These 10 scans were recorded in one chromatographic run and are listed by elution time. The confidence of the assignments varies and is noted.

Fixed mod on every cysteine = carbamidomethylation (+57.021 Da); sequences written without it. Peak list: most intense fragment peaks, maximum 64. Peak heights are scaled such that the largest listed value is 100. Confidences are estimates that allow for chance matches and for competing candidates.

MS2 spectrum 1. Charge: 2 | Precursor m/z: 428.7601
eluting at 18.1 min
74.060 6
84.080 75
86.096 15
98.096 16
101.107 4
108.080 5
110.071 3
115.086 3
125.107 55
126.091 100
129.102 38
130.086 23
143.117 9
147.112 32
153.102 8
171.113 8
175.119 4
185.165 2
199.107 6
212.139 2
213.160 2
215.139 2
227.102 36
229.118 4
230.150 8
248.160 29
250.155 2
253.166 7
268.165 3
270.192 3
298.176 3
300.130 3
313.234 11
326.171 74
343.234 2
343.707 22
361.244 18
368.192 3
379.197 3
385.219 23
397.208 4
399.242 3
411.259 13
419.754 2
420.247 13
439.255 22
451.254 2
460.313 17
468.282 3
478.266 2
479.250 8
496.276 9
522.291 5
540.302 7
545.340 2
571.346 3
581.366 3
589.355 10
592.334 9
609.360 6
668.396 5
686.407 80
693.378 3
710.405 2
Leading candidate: [+42.0106]-KPEVITK, 90%
Mods: acetylation on the N-terminus
Formula: C39H69N9O12
Monoisotopic mass: 855.5066 Da
Explained intensity: 64%
Bond coverage: 6 of 6
Residues the ladder does not order: none
Labelled peaks: 74.060 T immonium; 84.080 K-NH3 immonium; 86.096 L/I immonium; 101.107 K immonium; 129.102 y1-H2O; 130.086 y1-NH3; 143.117 a1; 147.112 y1; 171.113 b1; 230.150 y2-H2O; 248.160 y2; 250.155 b2-H2O; 268.165 b2; 326.171 int. PEV; 343.234 y3-H2O; 343.707 y6++; 361.244 y3; 379.197 b3-H2O; 397.208 b3; 419.754 p-H2O++; 420.247 p-NH3++; 439.255 int. PEVI; 460.313 y4; 468.282 a4; 478.266 b4-H2O; 479.250 b4-NH3; 496.276 b4; 540.302 int. PEVIT; 571.346 y5-H2O; 581.366 a5; 589.355 y5; 592.334 b5-NH3; 609.360 b5; 668.396 y6-H2O; 686.407 y6; 693.378 b6-NH3; 710.405 b6

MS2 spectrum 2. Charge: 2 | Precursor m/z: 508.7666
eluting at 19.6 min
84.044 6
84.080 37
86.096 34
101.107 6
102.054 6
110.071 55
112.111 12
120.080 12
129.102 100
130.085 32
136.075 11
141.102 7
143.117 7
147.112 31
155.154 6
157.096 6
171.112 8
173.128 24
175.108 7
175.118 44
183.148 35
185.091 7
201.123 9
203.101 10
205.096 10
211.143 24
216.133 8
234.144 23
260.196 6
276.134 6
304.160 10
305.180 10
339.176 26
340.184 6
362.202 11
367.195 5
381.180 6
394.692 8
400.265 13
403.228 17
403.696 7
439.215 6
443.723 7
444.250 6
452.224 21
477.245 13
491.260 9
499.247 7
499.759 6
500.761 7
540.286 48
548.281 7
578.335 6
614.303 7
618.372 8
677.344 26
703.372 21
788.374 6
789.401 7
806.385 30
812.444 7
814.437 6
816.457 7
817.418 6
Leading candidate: [+26.0157]-LAEHHVER, 90%
Mods: an acetaldehyde adduct on the N-terminus
Monoisotopic mass: 1015.5199 Da
Explained intensity: 44%
Bond coverage: 7 of 7
Residues the ladder does not order: none
Labelled peaks: 84.044 E-H2O immonium; 86.096 L/I immonium; 102.054 E immonium; 110.071 H immonium; 112.111 a1; 175.118 y1; 183.148 a2; 211.143 b2; 304.160 y2; 339.176 y5++; 340.184 b3; 394.692 y6-H2O++; 403.228 y3; 403.696 y6++; 439.215 y7++; 477.245 b4; 499.759 p-H2O++; 540.286 y4; 614.303 b5; 677.344 y5; 788.374 y6-H2O; 806.385 y6

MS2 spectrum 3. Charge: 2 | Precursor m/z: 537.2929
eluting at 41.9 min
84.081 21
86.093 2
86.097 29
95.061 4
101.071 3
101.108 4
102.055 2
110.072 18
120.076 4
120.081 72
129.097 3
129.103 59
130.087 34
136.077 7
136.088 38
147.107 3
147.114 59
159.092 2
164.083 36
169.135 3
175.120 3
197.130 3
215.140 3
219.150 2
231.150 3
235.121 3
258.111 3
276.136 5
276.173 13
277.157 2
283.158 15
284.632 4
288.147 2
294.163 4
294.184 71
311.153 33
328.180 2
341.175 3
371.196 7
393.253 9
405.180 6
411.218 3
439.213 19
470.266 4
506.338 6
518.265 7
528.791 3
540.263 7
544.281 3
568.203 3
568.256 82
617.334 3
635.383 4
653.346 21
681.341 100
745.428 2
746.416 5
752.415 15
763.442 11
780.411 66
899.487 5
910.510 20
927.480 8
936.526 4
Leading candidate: [+26.0157]-HFQELVFK, 85%
Mods: an acetaldehyde adduct on the N-terminus
Monoisotopic mass: 1072.5706 Da
Explained intensity: 93%
Bond coverage: 7 of 7
Residues the ladder does not order: none
Labelled peaks: 84.081 K-NH3 immonium; 86.097 L/I immonium; 101.071 Q immonium; 101.108 K immonium; 102.055 E immonium; 110.072 H immonium; 120.081 F immonium; 129.103 y1-H2O; 130.087 y1-NH3; 136.088 a1; 147.114 y1; 164.083 b1; 258.111 int. QE; 276.136 int. FQ; 276.173 y2-H2O; 277.157 y2-NH3; 283.158 a2; 284.632 b4++; 294.184 y2; 311.153 b2; 341.175 b5++; 371.196 int. QEL; 393.253 y3; 405.180 int. FQE; 411.218 a3; 439.213 b3; 470.266 int. QELV; 506.338 y4; 518.265 int. FQEL; 540.263 a4; 568.256 b4; 635.383 y5; 653.346 a5; 681.341 b5; 745.428 y6-H2O; 746.416 y6-NH3; 752.415 a6; 763.442 y6; 780.411 b6; 899.487 a7; 910.510 y7; 927.480 b7

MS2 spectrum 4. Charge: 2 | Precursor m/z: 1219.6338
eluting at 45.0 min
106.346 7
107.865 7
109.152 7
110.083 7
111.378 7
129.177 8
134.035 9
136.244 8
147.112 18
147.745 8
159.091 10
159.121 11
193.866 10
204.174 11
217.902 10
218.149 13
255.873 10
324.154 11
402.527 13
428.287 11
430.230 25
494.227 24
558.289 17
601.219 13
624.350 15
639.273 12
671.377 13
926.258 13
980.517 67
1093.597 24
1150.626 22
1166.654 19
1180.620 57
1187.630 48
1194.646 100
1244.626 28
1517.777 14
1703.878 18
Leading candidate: not identified

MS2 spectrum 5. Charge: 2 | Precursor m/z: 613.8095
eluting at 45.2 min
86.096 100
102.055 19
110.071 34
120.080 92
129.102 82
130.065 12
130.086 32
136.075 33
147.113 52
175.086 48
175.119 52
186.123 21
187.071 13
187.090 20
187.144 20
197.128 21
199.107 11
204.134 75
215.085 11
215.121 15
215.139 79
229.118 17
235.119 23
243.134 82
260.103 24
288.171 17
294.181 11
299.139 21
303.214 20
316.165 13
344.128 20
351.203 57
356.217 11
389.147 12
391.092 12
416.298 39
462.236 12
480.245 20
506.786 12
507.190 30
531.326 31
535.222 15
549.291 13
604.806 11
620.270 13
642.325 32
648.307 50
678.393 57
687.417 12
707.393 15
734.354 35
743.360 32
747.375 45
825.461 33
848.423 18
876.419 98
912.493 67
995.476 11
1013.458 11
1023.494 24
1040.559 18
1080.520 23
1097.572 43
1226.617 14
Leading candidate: M[+15.9949]IE[-18.0106]YLVEFGK, 85%
Mods: oxidation on M1 and dehydration on E3
Formula: C58H87N11O16S
Monoisotopic mass: 1225.6053 Da
Explained intensity: 44%
Bond coverage: 6 of 9
Residues the ladder does not order: M1-Y4
Labelled peaks: 86.096 L/I immonium; 102.055 E immonium; 120.080 F immonium; 129.102 y1-H2O; 130.086 y1-NH3; 136.075 Y immonium; 147.113 y1; 186.123 y2-H2O; 197.128 b2-CH4SO; 204.134 y2; 351.203 y3; 462.236 y4-H2O; 480.245 y4; 535.222 b4; 604.806 p-H2O++; 648.307 b5; 747.375 b6; 848.423 a7; 876.419 b7; 1023.494 b8; 1226.617 p

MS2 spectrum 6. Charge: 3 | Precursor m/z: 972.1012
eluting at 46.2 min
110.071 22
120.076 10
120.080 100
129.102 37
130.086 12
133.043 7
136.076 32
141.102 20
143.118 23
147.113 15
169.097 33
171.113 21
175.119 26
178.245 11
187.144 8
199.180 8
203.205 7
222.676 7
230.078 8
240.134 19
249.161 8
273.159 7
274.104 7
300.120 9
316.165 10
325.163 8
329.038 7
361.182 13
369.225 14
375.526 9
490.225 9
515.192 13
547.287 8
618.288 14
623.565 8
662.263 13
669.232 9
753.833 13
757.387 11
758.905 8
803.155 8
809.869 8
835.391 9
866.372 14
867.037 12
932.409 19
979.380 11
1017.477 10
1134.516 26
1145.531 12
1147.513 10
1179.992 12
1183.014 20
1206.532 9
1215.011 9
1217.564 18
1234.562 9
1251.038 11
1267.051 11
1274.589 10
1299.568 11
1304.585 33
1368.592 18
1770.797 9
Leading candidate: GIFPAACDFTTDLHSM[+15.9949]GQW[+31.9898]IQEGER, 40%
Labelled peaks: 110.071 H immonium; 120.080 F immonium; 133.043 C(cam) immonium; 143.118 a2; 171.113 b2; 175.119 y1; 240.134 int. PAA; 316.165 int. FPA; 361.182 y3; 490.225 y4; 515.192 int. PAACD; 618.288 y5; 662.263 int. PAACDF; 809.869 y13++; 866.372 y22+++; 932.409 y7-NH3; 1134.516 y9; 1183.014 y20-CH4SO++; 1215.011 y20++; 1304.585 y11-CH4SO; 1368.592 y11; 1770.797 y15-CH4SO

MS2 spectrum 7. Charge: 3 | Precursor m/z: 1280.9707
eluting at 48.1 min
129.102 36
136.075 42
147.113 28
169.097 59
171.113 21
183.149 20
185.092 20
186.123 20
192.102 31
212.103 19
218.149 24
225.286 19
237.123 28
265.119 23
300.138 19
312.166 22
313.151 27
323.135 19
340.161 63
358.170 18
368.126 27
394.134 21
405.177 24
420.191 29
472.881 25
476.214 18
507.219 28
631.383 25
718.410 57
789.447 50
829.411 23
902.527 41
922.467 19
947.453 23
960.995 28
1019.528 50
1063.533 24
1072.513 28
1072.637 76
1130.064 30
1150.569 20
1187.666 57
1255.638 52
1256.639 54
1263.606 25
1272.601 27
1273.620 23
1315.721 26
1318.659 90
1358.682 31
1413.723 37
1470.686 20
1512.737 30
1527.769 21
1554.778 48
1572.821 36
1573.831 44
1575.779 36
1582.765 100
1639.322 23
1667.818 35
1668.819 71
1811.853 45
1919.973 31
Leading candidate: YTPAMPDGRPSGAPLAPGANPSYGAEQN[+0.9840]GLLASLNSVAK, 90%
Mods: deamidation on N28
Formula: C167H262N46O56S
Monoisotopic mass: 3839.8789 Da
Explained intensity: 45%
Bond coverage: 14 of 38
Residues the ladder does not order: Y1-T2, P3-M5, P6-A16, P17-N20, P21-Y23, G24-E26, G29-L30, L34-V37
Labelled peaks: 129.102 y1-H2O; 136.075 Y immonium; 147.113 y1; 218.149 y2; 237.123 a2; 265.119 b2; 300.138 int. PAM; 313.151 int. PSGA; 340.161 int. PGAN; 405.177 int. PSYG; 476.214 int. PSYGA; 631.383 y6; 718.410 y7; 789.447 y8; 902.527 y9; 1072.637 y11; 1130.064 y23++; 1187.666 y12; 1315.721 y13; 1554.778 a16; 1572.821 y16; 1573.831 y16 isotope; 1582.765 b16; 1639.322 y34++; 1919.973 y19

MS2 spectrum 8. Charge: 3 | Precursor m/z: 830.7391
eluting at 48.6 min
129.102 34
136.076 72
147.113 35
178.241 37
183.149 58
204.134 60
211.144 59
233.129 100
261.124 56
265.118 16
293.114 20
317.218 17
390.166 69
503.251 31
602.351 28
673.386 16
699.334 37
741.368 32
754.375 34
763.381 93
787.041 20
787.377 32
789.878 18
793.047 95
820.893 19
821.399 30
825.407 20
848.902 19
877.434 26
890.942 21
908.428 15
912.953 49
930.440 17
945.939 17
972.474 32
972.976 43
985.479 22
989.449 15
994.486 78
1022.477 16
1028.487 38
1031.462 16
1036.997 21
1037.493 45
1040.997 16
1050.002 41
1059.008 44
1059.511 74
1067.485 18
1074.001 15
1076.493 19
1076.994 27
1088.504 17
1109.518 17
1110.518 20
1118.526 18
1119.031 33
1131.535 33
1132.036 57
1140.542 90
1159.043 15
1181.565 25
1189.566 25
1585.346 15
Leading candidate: unknown

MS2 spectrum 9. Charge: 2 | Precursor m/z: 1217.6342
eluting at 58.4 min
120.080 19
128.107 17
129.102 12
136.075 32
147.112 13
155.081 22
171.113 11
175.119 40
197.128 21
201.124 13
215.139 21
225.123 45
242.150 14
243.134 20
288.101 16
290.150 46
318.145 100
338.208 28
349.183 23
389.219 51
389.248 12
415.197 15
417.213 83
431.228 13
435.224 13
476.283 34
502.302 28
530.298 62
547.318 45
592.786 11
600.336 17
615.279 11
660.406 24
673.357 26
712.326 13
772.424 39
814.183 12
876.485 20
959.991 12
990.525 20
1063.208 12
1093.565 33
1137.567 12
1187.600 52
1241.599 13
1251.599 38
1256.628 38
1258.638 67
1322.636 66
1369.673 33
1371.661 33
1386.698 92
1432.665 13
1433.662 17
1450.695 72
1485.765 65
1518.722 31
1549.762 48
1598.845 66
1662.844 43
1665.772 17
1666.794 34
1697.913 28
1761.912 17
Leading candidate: [+42.0106]-LSLPGYVLVQANM[+15.9949]NSEIASTLR, 65%
Labelled peaks: 128.107 a1; 136.075 Y immonium; 155.081 int. PG; 175.119 y1; 201.124 int. SL; 215.139 a2; 225.123 b2-H2O; 243.134 b2; 318.145 int. PGY; 338.208 b3-H2O; 389.248 y3; 417.213 int. PGYV; 431.228 int. LPGY; 476.283 y4; 530.298 y5-NH3; 547.318 y5; 660.406 y6; 673.357 b6; 772.424 b7; 876.485 y8; 990.525 y9; 1137.567 y10; 1187.600 y11-CH4SO; 1251.599 y11; 1258.638 y12-CH4SO; 1322.636 y12; 1386.698 y13-CH4SO; 1433.662 y13-NH3; 1450.695 y13; 1485.765 y14-CH4SO; 1549.762 y14; 1598.845 y15-CH4SO; 1662.844 y15; 1697.913 y16-CH4SO; 1761.912 y16

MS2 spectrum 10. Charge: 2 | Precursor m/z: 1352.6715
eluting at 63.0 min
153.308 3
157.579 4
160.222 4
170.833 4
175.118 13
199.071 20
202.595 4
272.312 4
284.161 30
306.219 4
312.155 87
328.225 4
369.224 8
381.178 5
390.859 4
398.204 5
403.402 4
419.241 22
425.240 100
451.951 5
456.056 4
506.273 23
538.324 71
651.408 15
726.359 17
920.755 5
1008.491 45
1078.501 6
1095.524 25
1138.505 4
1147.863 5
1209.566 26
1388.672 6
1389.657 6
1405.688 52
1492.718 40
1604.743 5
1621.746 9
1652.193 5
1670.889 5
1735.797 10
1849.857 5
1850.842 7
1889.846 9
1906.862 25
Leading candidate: [+26.0157]-DGIILLFGNNESPVNSPANGYSPFR, 90%
Mods: an acetaldehyde adduct on the N-terminus
Monoisotopic mass: 2703.3293 Da
Explained intensity: 86%
Bond coverage: 17 of 24
Residues the ladder does not order: D1-G2, N10-E11, P13-V14, P17-N19, G20-Y21, P23-F24
Labelled peaks: 175.118 y1; 199.071 b2; 284.161 a3; 312.155 b3; 398.204 int. SPVN; 419.241 y3; 425.240 b4; 506.273 y4; 538.324 b5; 651.408 b6; 726.359 y6; 1008.491 y9; 1078.501 y10-NH3; 1095.524 y10; 1209.566 y11; 1388.672 y13-NH3; 1405.688 y13; 1492.718 y14; 1604.743 y15-NH3; 1735.797 y16; 1849.857 y17; 1889.846 y18-NH3; 1906.862 y18

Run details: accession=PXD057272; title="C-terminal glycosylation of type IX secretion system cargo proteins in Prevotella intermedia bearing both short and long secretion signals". The analysed material came from Prevotella intermedia ATCC 25611 = DSM 20706. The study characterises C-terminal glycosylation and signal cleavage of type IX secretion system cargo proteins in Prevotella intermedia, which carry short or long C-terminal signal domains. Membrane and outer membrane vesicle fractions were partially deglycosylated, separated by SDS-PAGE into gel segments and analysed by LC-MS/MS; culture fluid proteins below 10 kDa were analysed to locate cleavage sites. Experimental condition: strain: ATCC 25611; medium: brain-heart infusion and tryptic soy broth with hemin, vitamin K and cysteine; time: 24 h growth. The digesting enzyme was trypsin. Measurements were performed with Orbitrap Fusion Lumos as the instrument.